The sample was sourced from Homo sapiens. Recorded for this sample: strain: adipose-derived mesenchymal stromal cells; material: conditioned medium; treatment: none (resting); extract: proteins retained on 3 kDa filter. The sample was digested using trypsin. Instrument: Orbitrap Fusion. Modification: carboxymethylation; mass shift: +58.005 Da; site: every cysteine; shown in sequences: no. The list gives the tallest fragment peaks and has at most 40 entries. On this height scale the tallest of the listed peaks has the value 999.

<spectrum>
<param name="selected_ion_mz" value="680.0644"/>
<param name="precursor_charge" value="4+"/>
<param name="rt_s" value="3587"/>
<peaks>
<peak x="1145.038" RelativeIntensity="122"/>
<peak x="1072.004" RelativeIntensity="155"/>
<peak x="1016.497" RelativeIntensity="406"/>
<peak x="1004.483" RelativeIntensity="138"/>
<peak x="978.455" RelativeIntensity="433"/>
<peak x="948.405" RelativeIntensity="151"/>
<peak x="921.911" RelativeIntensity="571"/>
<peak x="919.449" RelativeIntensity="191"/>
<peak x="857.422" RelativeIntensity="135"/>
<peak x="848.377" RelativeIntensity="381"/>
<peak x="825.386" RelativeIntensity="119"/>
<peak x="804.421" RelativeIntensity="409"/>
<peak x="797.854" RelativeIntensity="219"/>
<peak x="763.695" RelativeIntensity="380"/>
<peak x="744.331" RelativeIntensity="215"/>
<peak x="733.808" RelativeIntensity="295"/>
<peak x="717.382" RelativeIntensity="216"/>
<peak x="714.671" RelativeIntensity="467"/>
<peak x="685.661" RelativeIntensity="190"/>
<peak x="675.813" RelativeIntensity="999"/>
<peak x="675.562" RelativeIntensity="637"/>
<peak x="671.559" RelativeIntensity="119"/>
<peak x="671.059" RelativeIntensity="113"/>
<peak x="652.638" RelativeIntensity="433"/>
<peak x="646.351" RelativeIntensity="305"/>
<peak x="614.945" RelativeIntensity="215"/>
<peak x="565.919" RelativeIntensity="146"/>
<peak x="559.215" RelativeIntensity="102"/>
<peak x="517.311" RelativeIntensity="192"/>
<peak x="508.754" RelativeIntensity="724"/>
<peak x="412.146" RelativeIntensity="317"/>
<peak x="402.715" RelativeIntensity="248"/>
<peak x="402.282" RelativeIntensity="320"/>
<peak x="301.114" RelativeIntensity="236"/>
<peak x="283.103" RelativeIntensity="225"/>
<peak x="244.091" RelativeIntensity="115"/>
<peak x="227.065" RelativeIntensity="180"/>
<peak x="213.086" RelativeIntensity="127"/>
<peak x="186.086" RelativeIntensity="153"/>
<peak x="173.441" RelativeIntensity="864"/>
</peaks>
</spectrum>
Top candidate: QDGQFSVLFTKCDSSPDSAEDVRK (almost certain)
Modified residues: only the fixed ones | Formula: C114H177N31O44S | Precursor mass error: -0.1 ppm | Cleavages seen: 17 of 23 | Organism: Bos taurus | Neutral mass: 2716.228 Da
Peak annotations: 186.086 is internal GQ | 213.086 is internal PD | 227.065 is b2-NH3 | 244.091 is b2 | 283.103 is b3-H2O | 301.114 is b3 | 402.282 is y3 | 402.715 is y7²⁺ | 412.146 is b4-NH3 | 508.754 is y9²⁺ | 517.311 is y4 | 559.215 is b5-NH3 | 565.919 is y15³⁺ | 614.945 is y16³⁺ | 646.351 is y5 | 652.638 is y17³⁺ | 675.562 is precursor-H2O⁴⁺ | 675.813 is precursor-NH3⁴⁺ | 685.661 is y18³⁺ | 714.671 is y19³⁺ | 717.382 is y6 | 733.808 is y13²⁺ | 744.331 is b7-H2O | 763.695 is y20³⁺ | 797.854 is y14²⁺ | 804.421 is y7 | 825.386 is y22³⁺ | 848.377 is y15²⁺ | 857.422 is b8-H2O | 919.449 is y8 | 921.911 is y16²⁺ | 948.405 is b17-H2O²⁺ | 978.455 is y17²⁺ | 1004.483 is b9-H2O | 1016.497 is y9 | 1145.038 is y20²⁺